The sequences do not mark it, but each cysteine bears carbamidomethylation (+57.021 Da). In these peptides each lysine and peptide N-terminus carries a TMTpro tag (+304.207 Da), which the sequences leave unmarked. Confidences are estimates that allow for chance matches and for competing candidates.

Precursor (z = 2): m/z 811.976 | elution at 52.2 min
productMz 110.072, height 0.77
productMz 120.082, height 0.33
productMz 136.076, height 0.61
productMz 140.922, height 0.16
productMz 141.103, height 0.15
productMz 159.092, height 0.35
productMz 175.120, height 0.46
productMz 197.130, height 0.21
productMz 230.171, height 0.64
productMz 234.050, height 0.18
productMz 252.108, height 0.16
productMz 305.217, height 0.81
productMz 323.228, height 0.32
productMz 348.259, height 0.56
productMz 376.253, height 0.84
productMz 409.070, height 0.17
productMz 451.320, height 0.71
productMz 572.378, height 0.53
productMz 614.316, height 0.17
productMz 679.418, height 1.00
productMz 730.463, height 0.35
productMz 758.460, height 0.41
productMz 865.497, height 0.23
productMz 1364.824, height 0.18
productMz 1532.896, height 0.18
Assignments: 451.320 -> y1 +K; 679.418 -> y3 +PM; 865.497 -> y4 +W; 376.253 -> b1 +A; 572.378 -> b3 +PV; 758.460 -> b4 +W; 348.259 -> a1; 730.463 -> a4; 197.130 -> internal PV; 159.092 -> immonium W; 305.217 -> intact tag
Top candidate: APVWWPMK
Est. probability: 98%
Other possibilities: nothing close
Modifications: only the fixed ones; Chemical formula: C67[13C]14H121N13[15N]4O15S; Backbone bonds with an ion: 5 of 7; Observed mass: 1621.937 Da; Order taken from the database: P2-V3, P6-M7

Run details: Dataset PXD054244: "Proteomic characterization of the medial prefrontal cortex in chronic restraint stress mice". Origin (species): Mus musculus. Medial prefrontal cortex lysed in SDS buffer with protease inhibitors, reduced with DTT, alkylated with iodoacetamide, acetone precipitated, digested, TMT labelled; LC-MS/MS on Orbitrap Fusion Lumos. The sample: material: medial prefrontal cortex. Digested with trypsin. Data were collected on Orbitrap Fusion Lumos.